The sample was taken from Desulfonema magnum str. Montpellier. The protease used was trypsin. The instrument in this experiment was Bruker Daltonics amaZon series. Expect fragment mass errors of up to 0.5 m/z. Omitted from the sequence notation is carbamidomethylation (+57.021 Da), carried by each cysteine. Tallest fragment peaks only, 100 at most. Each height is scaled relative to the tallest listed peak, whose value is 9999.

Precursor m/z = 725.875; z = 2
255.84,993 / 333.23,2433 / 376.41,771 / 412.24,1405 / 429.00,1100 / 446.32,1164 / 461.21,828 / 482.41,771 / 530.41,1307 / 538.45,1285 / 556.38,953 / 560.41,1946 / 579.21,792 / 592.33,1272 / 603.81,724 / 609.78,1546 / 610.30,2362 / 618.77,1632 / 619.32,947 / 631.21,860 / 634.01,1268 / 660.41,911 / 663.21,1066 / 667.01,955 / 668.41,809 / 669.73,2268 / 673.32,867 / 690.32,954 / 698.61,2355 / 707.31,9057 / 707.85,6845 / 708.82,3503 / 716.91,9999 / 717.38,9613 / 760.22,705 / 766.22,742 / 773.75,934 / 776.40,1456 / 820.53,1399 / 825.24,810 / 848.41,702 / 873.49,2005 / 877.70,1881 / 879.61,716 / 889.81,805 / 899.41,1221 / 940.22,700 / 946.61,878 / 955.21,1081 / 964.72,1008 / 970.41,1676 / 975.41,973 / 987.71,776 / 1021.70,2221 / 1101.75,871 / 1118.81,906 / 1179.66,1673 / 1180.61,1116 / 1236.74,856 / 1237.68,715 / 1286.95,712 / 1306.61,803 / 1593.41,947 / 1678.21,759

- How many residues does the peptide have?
  Its length is 15 residues.

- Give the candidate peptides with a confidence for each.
  ITGGTGSGIFNIGEK [99%]

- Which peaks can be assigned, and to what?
  333.23 y(3); 412.24 b(5)-18; 446.32 y(4); 556.38 b(7)-18; 560.41 y(5); 631.21 b(8); 669.73 y(14)^2; 707.31 y(6); 716.91 p-18^2; 820.53 y(7); 873.49 b(10)-18; 877.70 y(8); 946.61 y(9)-18; 964.72 y(9); 987.71 b(11)-18; 1021.70 y(10); 1101.75 b(12)-17; 1118.81 b(12); 1179.66 y(12); 1180.61 y(12) 13C; 1236.74 y(13); 1237.68 y(13) 13C; 1286.95 b(14)-18

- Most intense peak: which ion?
  m/z 716.91 is identified as p-18^2, representing the whole peptide after loss of water.

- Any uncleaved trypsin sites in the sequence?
  There are none.

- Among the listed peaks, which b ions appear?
  b8 and b12.

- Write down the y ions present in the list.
  y3, y4, y5, y6, y7, y8, y9, y10, y12, y13 and y14.